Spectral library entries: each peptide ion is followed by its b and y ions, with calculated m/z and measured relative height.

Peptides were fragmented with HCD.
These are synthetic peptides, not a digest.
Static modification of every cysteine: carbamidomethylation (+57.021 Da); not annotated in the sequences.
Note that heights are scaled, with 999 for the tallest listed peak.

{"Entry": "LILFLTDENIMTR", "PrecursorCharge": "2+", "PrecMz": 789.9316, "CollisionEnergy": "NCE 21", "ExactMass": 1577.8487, "peakList": {"175.119": [60, "y1"], "227.175": [440, "b2"], "276.167": [110, "y2"], "340.259": [360, "b3"], "407.207": [190, "y3"], "487.328": [410, "b4"], "520.291": [20, "y4"], "546.771": [30, "y9++"], "600.412": [320, "b5"], "620.306": [110, "y10++"], "634.334": [120, "y5"], "676.848": [589, "y11++"], "701.460": [110, "b6"], "763.377": [130, "y6"], "816.487": [40, "b7"], "878.404": [360, "y7"], "945.529": [20, "b8"], "979.451": [999, "y8"], "1092.535": [450, "y9"], "1172.656": [110, "b10"], "1239.604": [390, "y10"], "1303.697": [30, "b11"], "1352.688": [210, "y11"]}}

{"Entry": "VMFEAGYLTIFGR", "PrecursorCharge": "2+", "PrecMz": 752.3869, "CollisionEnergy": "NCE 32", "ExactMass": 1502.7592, "peakList": {"175.119": [80, "y1"], "231.116": [470, "b2"], "232.140": [90, "y2"], "378.185": [100, "b3"], "379.209": [180, "y3"], "492.293": [100, "y4"], "507.227": [50, "b4"], "578.264": [10, "b5"], "593.341": [330, "y5"], "706.425": [400, "y6"], "869.488": [240, "y7"], "926.509": [969, "y8"], "997.547": [999, "y9"], "1126.589": [539, "y10"], "1273.658": [699, "y11"], "1404.698": [50, "y12"]}}

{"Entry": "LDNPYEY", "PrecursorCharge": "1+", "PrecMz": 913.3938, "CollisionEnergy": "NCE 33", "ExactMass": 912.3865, "peakList": {"182.081": [108, "y1"], "229.118": [409, "b2"], "311.124": [132, "y2"], "343.161": [999, "b3"], "440.214": [373, "b4"], "474.187": [169, "y3"], "571.240": [770, "y4"], "603.277": [108, "b5"], "685.283": [60, "y5"], "732.320": [96, "b6"]}}

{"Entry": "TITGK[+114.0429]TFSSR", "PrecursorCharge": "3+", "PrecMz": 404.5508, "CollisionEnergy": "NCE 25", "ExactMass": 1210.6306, "peakList": {"175.119": [100, "y1"], "215.139": [340, "b2"], "248.629": [30, "y4++"], "262.151": [100, "y2"], "316.187": [50, "b3"], "349.183": [509, "y3"], "373.208": [30, "b4"], "420.222": [300, "y6++"], "448.733": [190, "y7++"], "496.251": [519, "y4"], "499.257": [999, "y8++"], "555.799": [50, "y9++"], "597.299": [809, "y5"], "839.437": [80, "y6"], "896.458": [70, "y7"]}}

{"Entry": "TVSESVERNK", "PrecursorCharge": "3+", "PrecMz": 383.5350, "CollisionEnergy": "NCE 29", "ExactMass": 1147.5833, "peakList": {"147.113": [50, "y1"], "201.123": [200, "b2"], "261.156": [40, "y2"], "323.188": [40, "y5++"], "366.704": [350, "y6++"], "417.257": [140, "y3"], "431.225": [140, "y7++"], "474.741": [899, "y8++"], "524.275": [80, "y9++"], "546.299": [350, "y4"], "645.368": [250, "y5"], "732.400": [999, "y6"], "861.442": [70, "y7"], "948.474": [50, "y8"]}}

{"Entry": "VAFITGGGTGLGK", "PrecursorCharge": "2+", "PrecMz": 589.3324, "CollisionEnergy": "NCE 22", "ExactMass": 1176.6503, "peakList": {"147.113": [10, "y1"], "171.113": [200, "b2"], "204.134": [80, "y2"], "317.218": [20, "y3"], "318.181": [509, "b3"], "374.203": [10, "y9++"], "374.240": [20, "y4"], "430.745": [30, "y10++"], "431.265": [220, "b4"], "475.287": [10, "y5"], "504.280": [400, "y11++"], "532.309": [170, "y6"], "539.798": [30, "y12++"], "589.330": [819, "y7"], "646.356": [569, "b7"], "747.400": [999, "y9"], "860.484": [270, "y10"], "974.531": [30, "b11"], "1007.552": [200, "y11"], "1078.589": [40, "y12"]}}

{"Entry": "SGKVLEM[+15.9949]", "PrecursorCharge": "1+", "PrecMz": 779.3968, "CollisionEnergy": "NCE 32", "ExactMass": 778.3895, "peakList": {"166.053": [250, "y1"], "273.156": [490, "b3"], "295.096": [150, "y2"], "372.224": [999, "b4"], "408.180": [170, "y3"], "485.308": [579, "b5"], "507.248": [80, "y4"], "614.351": [360, "b6"], "635.343": [50, "y5"]}}

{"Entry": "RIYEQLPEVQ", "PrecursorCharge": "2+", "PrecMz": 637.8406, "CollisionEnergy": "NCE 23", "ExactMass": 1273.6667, "peakList": {"147.076": [400, "y1"], "246.145": [220, "y2"], "402.224": [50, "b6++"], "472.240": [579, "y4"], "515.272": [120, "b8++"], "564.806": [150, "b9++"], "585.324": [70, "y5"], "690.357": [100, "b5"], "803.441": [999, "b6"], "1029.536": [579, "b8"], "1128.605": [619, "b9"]}}